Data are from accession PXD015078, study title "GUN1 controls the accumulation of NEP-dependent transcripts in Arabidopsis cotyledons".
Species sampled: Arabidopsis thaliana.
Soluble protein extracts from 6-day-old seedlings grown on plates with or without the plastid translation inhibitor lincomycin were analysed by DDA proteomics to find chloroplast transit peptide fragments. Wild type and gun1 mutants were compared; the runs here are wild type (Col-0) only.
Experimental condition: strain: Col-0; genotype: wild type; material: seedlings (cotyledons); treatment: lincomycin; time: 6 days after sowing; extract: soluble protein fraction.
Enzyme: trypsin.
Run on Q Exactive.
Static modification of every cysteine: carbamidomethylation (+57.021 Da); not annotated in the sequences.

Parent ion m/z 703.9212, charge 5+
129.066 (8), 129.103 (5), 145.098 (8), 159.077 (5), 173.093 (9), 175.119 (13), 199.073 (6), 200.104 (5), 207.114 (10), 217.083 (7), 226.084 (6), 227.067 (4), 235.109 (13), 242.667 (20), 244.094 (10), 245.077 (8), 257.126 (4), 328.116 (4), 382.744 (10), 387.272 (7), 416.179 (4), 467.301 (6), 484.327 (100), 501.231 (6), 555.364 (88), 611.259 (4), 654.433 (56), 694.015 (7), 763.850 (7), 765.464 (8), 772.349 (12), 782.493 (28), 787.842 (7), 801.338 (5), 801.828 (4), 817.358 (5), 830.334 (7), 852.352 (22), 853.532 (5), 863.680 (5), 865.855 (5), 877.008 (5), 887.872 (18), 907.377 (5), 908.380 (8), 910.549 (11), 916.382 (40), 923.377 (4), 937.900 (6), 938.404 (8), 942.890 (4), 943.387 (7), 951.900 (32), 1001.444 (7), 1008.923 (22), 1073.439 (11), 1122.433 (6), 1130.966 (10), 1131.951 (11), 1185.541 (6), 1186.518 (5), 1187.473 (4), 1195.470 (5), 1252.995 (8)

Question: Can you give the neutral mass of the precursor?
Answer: 3514.570 Da, found by subtracting 1.00728 from the m/z and multiplying the difference by 5.

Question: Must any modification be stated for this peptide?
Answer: Negative.

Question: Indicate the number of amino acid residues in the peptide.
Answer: Residue count: 32.

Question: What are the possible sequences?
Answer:
1. ATNEPEHEHRDEEEAGANEDEDTGAQVAPIVR - high

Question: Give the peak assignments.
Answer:
484.327: y4
555.364: y5
654.433: y6
916.382: b16++
951.900: b17++
782.493: y7
1008.923: b18++
852.352: b14++
242.667: y4++
887.872: b15++
175.119: y1
910.549: y9
1073.439: b19++
244.094: int(NE)
1130.966: b20++
173.093: b2
145.098: a2
908.380: b8
245.077: int(DE)
765.464: y7-NH3
1252.995: b22++
129.066: int(AG)
943.387: b17-NH3++
217.083: int(DT)
387.272: y3
199.073: int(DT-H2O)
226.084: int(NE-H2O)
467.301: y4-NH3
1195.470: b21++
907.377: b16-H2O++
159.077: int(TG)
200.104: int(AQ)
853.532: y8
257.126: int(GAQ)
942.890: b17-H2O++
611.259: b16+++
416.179: b4
227.067: int(DE-H2O)

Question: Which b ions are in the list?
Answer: b2, b4, b8, b14, b15, b16, b17, b18, b19, b20, b21 and b22.